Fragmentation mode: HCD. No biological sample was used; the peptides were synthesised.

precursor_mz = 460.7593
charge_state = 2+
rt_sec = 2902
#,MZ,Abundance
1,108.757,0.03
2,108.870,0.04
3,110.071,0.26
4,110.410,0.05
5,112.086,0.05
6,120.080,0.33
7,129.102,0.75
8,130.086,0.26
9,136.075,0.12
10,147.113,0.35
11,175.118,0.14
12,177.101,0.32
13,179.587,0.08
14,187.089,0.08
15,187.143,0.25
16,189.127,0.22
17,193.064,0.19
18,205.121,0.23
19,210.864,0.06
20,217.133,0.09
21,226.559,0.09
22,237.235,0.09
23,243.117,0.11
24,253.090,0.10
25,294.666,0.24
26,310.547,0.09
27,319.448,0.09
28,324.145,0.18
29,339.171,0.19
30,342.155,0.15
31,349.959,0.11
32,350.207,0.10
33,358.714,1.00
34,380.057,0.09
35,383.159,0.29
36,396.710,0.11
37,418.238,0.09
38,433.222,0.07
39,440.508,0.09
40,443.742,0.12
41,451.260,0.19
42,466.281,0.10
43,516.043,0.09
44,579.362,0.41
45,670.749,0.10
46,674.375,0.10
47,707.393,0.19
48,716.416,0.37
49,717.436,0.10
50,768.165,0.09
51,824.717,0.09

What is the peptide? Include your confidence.
GFHIRYK
Match confidence: 95%
Alternatives: none

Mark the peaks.
147.113 is y1 | 466.281 is y3 | 579.362 is y4 | 716.416 is y5 | 358.714 is y5(2+) | 342.155 is b3 | 129.102 is y1-H2O | 130.086 is y1-NH3 | 350.207 is y5-NH3(2+) | 187.089 is b2-H2O | 324.145 is b3-H2O | 177.101 is a2 | 110.071 is imm. H | 112.086 is imm. R-NH3 | 120.080 is imm. F | 136.075 is imm. Y

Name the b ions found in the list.
b3.